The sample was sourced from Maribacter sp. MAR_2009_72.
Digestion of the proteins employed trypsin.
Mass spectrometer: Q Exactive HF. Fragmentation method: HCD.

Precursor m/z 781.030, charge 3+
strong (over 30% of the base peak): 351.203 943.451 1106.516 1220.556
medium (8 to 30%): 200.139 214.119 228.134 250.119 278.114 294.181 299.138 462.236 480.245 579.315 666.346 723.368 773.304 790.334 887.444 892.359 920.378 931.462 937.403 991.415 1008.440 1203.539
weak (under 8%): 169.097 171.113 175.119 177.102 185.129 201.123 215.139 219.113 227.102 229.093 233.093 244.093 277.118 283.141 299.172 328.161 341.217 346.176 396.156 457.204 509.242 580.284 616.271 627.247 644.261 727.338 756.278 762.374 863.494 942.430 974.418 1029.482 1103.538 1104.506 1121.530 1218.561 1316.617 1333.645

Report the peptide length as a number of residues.
21 residues.

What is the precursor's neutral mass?
2340.068 Da, found by subtracting 1.00728 from the m/z and multiplying the difference by 3.

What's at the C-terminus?
K = lysine.

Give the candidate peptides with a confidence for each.
VNNEGFEFALNYYGGSVEGFK [very high]

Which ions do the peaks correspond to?
- y2, 294.181
- y3, 351.203
- y4, 480.245
- y5, 579.315
- y6, 666.346
- y7, 723.368
- y9, 943.451
- y10, 1106.516
- y11, 1220.556
- y12, 1333.645
- b2, 214.119
- b3, 328.161
- b4, 457.204
- b7, 790.334
- b8, 937.403
- b9, 1008.440
- b10, 1121.530
- y4-H2O, 462.236
- y8-H2O, 762.374
- y11-NH3, 1203.539
- y12-NH3, 1316.617
- b6-NH3, 644.261
- b7-NH3, 773.304
- b8-NH3, 920.378
- b9-NH3, 991.415
- b10-NH3, 1104.506
- int AL, 185.129
- int LN-CO, 200.139
- int FA, 219.113
- int LN, 228.134
- int NN, 229.093
- int NE, 244.093
- int NY-CO, 250.119
- int FE, 277.118
- int NY, 278.114
- int ALN, 299.172

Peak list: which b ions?
b2, b3, b4, b7, b8, b9 and b10.

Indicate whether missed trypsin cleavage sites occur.
No site was missed.